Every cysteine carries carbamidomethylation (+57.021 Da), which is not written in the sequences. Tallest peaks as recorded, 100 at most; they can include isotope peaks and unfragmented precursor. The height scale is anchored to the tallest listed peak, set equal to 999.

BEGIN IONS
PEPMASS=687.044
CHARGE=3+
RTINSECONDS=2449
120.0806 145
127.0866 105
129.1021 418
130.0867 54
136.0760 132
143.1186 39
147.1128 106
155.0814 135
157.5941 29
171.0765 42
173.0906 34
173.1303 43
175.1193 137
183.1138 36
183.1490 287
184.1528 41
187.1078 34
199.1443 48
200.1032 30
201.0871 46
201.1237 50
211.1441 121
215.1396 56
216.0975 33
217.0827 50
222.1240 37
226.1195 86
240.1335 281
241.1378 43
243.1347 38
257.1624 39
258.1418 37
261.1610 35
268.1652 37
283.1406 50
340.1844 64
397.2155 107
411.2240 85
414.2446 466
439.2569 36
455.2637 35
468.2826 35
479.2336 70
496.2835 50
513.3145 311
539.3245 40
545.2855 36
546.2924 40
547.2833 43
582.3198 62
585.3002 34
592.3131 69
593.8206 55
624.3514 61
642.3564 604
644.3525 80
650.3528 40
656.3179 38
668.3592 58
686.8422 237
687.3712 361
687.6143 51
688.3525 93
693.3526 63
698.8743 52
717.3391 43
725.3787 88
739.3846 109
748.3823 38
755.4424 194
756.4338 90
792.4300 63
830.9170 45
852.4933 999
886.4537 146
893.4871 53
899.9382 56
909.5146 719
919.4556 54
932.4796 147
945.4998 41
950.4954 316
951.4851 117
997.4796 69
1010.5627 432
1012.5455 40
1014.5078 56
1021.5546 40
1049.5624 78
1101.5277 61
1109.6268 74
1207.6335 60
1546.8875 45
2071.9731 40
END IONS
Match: EKPLAEGPQVTGPIEVPAAR
ID confidence: 0.99
Alternatives: n/a
Modifications: none | Monoisotopic mass: 2058.1110 Da | Bond coverage: 14 of 19 | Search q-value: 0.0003 | From protein: Cysteine-rich protein 2 (CRIP2, P52943) | Position in protein: 78-97 | Taxon: Homo sapiens | Observed mass: 2058.110 Da | Peptide ends: one end was not made by the enzyme | Residues the ladder does not order: E1-K2, P3-L4, P8-Q9, P17-A19
Peak labels: y1 175.1193, y4 414.2446, y5 513.3145, y5++ 257.1624, y6 642.3564, y7 755.4424, y8 852.4933, y9 909.5146, y9++ 455.2637, y10 1010.5627, y11 1109.6268, b2 258.1418, b4 468.2826, b5 539.3245, b6 668.3592, b7 725.3787, b9 950.4954, b10 1049.5624, b12 1207.6335, y4-NH3 397.2155, y5-NH3 496.2835, y6-H2O 624.3514, b2-H2O 240.1335, b5-H2O++ 261.1610, b6-H2O 650.3528, b9-H2O 932.4796, int(GP-CO) 127.0866, int(GP) 155.0814, int(AE-CO) 173.0906, int(VT-CO) 173.1303, int(VT-H2O) 183.1138, int(PL-CO) 183.1490, int(AE) 201.0871, int(VT) 201.1237, int(PL) 211.1441, int(IE-CO) 215.1396, int(PQ) 226.1195, int(IE) 243.1347, int(GPI) 268.1652, int(GPQ) 283.1406, int(PIE) 340.1844, int(PLAE) 411.2240, int(PIEV) 439.2569, int(PL-CO) 13C 184.1528, b2-H2O 13C 241.1378

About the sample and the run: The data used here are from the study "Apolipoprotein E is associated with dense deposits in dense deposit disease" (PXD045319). Source organism: Homo sapiens. Experimental condition: material: laser-microdissected glomeruli (FFPE kidney biopsy). Digested with trypsin.